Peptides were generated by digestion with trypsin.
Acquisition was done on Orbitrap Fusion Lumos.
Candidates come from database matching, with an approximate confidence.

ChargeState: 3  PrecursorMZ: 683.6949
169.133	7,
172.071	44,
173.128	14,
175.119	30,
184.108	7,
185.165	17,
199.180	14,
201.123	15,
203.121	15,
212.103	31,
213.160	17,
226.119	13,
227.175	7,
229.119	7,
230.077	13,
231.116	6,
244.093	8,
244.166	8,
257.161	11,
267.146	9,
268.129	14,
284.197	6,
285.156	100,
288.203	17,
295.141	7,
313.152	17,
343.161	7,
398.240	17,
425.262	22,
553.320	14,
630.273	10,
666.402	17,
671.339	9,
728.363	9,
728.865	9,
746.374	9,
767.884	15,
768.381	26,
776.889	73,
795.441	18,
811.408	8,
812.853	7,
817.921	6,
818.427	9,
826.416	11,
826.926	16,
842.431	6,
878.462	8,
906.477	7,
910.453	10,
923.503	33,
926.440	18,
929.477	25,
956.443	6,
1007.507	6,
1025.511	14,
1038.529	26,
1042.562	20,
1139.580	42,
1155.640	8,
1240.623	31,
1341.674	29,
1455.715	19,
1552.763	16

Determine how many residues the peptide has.
Peptide length = 18 residues.

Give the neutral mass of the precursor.
Applying (m/z − 1.00728) × 3 yields 2048.063 Da.

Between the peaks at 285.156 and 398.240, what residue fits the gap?
The gap equals 113.084 and corresponds to leucine or isoleucine (L/I), which has a residue mass of 113.084.

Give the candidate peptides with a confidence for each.
NGLLVPNTTTDQELQHIR
Est. probability: 99%

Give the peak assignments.
| m/z | ion |
|---|---|
| 175.119 | y(1) |
| 288.203 | y(2) |
| 425.262 | y(3) |
| 553.320 | y(4) |
| 666.402 | y(5) |
| 795.441 | y(6) |
| 923.503 | y(7) |
| 1038.529 | y(8) |
| 1139.580 | y(9) |
| 1240.623 | y(10) |
| 1341.674 | y(11) |
| 671.339 | y(11)++ |
| 1455.715 | y(12) |
| 728.363 | y(12)++ |
| 1552.763 | y(13) |
| 776.889 | y(13)++ |
| 826.416 | y(14)++ |
| 172.071 | b(2) |
| 285.156 | b(3) |
| 398.240 | b(4) |
| 906.477 | y(7)-NH3 |
| 767.884 | y(13)-H2O++ |
| 768.381 | y(13)-NH3++ |
| 267.146 | b(3)-H2O |
| 268.129 | b(3)-NH3 |
| 929.477 | b(17)-NH3++ |
| 257.161 | a(3) |
| 184.108 | PN-CO internal |
| 185.165 | LV-CO internal |
| 199.180 | LL-CO internal |
| 212.103 | PN internal |
| 213.160 | LV internal |
| 227.175 | LL internal |
| 244.093 | DQ internal |
| 284.197 | GLL internal |
| 295.141 | PNT-H2O internal |
| 313.152 | PNT internal |
| 630.273 | PNTTTD internal |
| 728.865 | y(12)++ 13C |

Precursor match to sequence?
m/z calculated: 683.6956. Resulting error: -1.1 ppm.

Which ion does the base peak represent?
The ion b(3) accounts for m/z 285.156: the first 3 residues (NGL), charge 1+.